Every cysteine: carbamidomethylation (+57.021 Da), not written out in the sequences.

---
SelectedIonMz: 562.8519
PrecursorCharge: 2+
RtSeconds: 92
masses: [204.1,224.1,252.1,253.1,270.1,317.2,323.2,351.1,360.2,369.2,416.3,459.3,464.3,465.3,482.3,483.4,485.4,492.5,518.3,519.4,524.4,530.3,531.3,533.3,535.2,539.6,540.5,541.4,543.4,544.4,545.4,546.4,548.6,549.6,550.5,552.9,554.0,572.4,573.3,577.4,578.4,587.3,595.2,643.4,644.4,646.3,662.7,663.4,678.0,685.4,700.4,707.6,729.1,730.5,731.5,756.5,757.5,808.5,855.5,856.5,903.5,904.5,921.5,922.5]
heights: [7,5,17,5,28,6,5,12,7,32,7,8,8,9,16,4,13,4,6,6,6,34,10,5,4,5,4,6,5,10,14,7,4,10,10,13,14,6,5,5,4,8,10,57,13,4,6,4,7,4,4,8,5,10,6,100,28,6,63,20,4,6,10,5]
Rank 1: [Acetyl]-LNVLINVLGK
P(correct): 0.35
Alternatives: nothing close
Fragment ions:
756.5,y7
855.5,y8
643.4,y6
530.3,y5
369.2,b3
270.1,b2
757.5,y7 M+1
856.5,y8 M+1
252.1,b2-18
482.3,b4
554.0,parent-18^2
485.4,y9^2
644.4,y6 M+1
351.1,b3-18
531.3,y5 M+1
921.5,b8
595.2,b5
465.3,b4-17
464.3,b4-18
204.1,y2
416.3,y4
808.5,b7
317.2,y3
904.5,b8-17
577.4,b5-18
922.5,b8 M+1
903.5,b8-18
483.4,b4 M+1

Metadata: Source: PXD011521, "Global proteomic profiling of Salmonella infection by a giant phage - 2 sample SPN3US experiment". The digesting enzyme was trypsin. Measurements were performed with LTQ Orbitrap Velos as the instrument. Expect fragment mass errors of up to 0.5 m/z.